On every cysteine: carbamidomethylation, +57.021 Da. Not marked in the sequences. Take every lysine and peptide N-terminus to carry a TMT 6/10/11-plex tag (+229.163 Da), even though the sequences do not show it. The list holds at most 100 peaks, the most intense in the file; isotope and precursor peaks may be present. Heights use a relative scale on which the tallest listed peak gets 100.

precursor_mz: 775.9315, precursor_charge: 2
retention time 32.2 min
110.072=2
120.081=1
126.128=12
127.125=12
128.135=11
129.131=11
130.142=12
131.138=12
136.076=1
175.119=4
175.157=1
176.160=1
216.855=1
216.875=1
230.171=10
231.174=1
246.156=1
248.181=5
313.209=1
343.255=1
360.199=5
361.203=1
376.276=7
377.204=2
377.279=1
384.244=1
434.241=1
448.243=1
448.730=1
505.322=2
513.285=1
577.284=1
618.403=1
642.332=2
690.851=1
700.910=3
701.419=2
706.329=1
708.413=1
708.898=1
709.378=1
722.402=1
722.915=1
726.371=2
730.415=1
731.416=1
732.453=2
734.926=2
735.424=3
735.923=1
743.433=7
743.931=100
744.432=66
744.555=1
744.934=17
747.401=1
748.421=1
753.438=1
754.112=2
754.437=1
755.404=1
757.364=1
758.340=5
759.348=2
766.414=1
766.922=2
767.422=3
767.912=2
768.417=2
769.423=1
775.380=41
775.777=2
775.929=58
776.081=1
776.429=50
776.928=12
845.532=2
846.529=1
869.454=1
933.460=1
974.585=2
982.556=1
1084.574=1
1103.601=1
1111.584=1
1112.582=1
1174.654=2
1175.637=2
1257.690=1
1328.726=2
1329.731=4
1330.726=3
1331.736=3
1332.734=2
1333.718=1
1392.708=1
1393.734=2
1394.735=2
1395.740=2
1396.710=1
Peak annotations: 376.276 y1, 505.322 y2, 618.403 y3, 732.453 y4, 845.532 y5, 974.585 y6, 1103.601 y7, 1174.654 y8, 377.204 b1, 448.243 b2, 577.284 b3, 706.329 b4, 933.460 b6, 384.244 b2-CH4SO, 513.285 b3-CH4SO, 642.332 b4-CH4SO, 869.454 b6-CH4SO, 1111.584 b8-CH4SO, 743.931 prec-CH4SO++, 766.922 prec-H2O++, 767.422 prec-NH3++, 775.929 prec++, 230.171 tag ion, 126.128 tag reporter, 127.125 tag reporter, 128.135 tag reporter, 129.131 tag reporter, 130.142 tag reporter, 131.138 tag reporter, 231.174 tag ion isotope, 377.279 y1 isotope, 744.432 prec-CH4SO++ isotope, 744.934 prec-CH4SO++ 2nd isotope, 776.429 prec++ isotope, 776.928 prec++ 2nd isotope, 846.529 y5 isotope, 1112.582 b8-CH4SO isotope
Ranked matches:
1. M(ox)AEELNLEK (prob. 90%)
Formula: C61[13C]8H117N13[15N]2O22S | Mass error: +3.7 ppm | Intensity explained: 74% | Bonds covered: 8 of 8 | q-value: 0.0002 | Neutral mass: 1549.848 Da

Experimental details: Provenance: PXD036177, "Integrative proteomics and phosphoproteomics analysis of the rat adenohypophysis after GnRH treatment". The sample under study is from Rattus norvegicus. Recorded for this sample: material: adenohypophysis; multiplexed conditions: negative control and GnRH (gonadorelin) treated. Proteolysis: trypsin. Spectra from Q Exactive HF, fragmentation method HCD.